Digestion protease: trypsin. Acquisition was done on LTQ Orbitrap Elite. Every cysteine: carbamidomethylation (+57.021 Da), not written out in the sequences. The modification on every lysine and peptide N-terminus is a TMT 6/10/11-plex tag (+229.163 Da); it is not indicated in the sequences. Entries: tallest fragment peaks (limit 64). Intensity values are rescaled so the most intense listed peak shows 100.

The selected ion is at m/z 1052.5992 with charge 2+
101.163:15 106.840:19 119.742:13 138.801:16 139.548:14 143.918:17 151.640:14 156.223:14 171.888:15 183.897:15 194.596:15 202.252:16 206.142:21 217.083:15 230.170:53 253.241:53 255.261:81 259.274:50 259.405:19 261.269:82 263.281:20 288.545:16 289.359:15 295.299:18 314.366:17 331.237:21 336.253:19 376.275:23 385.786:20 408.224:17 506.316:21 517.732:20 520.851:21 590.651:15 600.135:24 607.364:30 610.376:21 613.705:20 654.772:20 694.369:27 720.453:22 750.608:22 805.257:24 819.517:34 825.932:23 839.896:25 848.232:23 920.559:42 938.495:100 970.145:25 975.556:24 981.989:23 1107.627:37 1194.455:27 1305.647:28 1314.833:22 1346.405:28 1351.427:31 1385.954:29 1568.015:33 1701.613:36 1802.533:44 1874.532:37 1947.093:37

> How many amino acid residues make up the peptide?
Its length is 14 residues.

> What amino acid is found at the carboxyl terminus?
The residue is lysine (K).

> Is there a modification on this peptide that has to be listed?
No, none.

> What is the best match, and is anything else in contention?
LYTLVTFVPCASFK
Probability: 99%

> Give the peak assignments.
376.275 = y1, 610.376 = y3, 938.495 = y6, 506.316 = b2, 607.364 = b3, 720.453 = b4, 819.517 = b5, 920.559 = b6, 230.170 = whole tag

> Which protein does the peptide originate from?
Large ribosomal subunit protein eL31 (MGAL_10B028372, A0A8B6EU41), residues 102 to 115 (other genes whose proteins hold it: 1).

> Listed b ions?
b2, b3, b4, b5 and b6.

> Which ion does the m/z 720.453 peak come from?
m/z 720.453 is labelled b4, which refers to the first 4 residues (LYTL), charge 1+.